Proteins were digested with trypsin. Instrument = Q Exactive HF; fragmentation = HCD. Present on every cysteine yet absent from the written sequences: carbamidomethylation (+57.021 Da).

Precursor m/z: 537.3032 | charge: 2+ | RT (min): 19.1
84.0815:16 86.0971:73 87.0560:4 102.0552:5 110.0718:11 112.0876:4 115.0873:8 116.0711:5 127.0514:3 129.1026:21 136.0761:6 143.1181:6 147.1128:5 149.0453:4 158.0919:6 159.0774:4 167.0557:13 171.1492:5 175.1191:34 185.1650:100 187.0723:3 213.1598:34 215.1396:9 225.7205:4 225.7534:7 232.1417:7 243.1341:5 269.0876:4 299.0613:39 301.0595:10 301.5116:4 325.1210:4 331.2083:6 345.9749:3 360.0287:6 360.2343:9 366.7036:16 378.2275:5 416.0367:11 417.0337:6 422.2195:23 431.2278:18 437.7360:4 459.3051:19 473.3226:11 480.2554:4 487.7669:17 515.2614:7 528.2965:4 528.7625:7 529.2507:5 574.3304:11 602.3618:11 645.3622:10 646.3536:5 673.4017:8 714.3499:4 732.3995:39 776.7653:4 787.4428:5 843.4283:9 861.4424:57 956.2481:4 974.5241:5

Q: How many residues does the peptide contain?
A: Peptide length = 10 residues.

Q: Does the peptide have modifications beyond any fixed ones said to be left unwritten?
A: No, none to report.

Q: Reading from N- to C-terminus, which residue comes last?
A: Arginine (R)

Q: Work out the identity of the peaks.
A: 175.1191 -> y1 +R; 232.1417 -> y2 +G; 331.2083 -> y3 +V; 459.3051 -> y4 +K; 574.3304 -> y5 +D; 645.3622 -> y6 +A; 732.3995 -> y7 +S; 366.7036 -> y7++; 861.4424 -> y8 +E; 431.2278 -> y8++; 974.5241 -> y9 +I; 487.7669 -> y9++; 213.1598 -> b2 +VI; 158.0919 -> y1-NH3; 843.4283 -> y8-H2O; 422.2195 -> y8-H2O++; 185.1650 -> a2; 528.2965 -> p-H2O++; 159.0774 -> int. SA; 187.0723 -> int. AD; 215.1396 -> int. IE-CO; 243.1341 -> int. IE; 84.0815 -> imm. K-NH3; 86.0971 -> imm. L/I; 102.0552 -> imm. E; 112.0876 -> imm. R-NH3

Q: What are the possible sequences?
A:
1. VIESADKVGR 95%

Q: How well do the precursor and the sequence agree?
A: Theoretical m/z = 537.3011, thus error = +3.9 ppm.

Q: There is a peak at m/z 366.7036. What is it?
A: The annotation at m/z 366.7036 is y7++, which stands for the last 7 residues (SADKVGR), charge 2+.

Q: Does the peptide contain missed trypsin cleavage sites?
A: Uncut after K7; total 1.

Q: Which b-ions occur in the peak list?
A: b2.